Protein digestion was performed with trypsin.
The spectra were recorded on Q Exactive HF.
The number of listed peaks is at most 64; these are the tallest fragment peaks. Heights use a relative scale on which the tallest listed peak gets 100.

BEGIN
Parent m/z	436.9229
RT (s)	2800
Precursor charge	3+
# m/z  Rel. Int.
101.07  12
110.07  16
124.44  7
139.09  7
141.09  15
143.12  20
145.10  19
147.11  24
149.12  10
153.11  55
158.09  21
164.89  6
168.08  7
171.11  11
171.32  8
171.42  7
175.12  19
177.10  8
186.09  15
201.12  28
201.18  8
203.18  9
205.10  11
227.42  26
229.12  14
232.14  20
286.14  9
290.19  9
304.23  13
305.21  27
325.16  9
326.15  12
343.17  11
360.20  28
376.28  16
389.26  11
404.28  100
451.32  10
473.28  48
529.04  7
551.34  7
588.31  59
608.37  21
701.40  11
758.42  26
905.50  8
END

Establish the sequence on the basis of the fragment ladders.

The precursor's neutral mass is 1307.747 Da, given m/z 436.9229 and charge 3+.

y ions read from the C-terminal end; the starting point is water plus a proton (19.018):
y1 175.12: +156.10 = R
y2 232.14: +57.02 = G
y3 360.20: +128.06 = Q
y4 473.28: +113.08 = L/I
y5 588.31: +115.03 = D
y6 701.40: +113.09 = L/I
y7 758.42: +57.02 = G
y8 905.50: +147.08 = F
Spacing between the final y ion and MH+: 403.25 = V with the terminal +304.21

b ladder from the N-terminus, baseline proton = 1.007:
b1 404.28: +403.27 = V with the terminal +304.21
b2 551.34: +147.06 = F
b3 608.37: +57.03 = G

Record: peptide [iTRAQ8plex]-VFGLDIQGR, matched; mass 1307.750 Da, calculated. The steps do not tell L from I, so the letters chosen there are not shown by the ladders.

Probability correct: 0.99
Identified fragments:
* 101.07 = imm(Q)
* 143.12 = internal-GL-28
* 158.09 = y1-17
* 171.11 = internal-GL
* 175.12 = y1
* 177.10 = internal-FG-28
* 186.09 = internal-QG
* 201.12 = internal-LD-28
* 205.10 = internal-FG
* 229.12 = internal-LD
* 232.14 = y2
* 286.14 = y5-17(2+)
* 343.17 = y3-17
* 360.20 = y3
* 376.28 = a1
* 404.28 = b1
* 473.28 = y4
* 551.34 = b2
* 588.31 = y5
* 608.37 = b3
* 701.40 = y6
* 758.42 = y7
* 905.50 = y8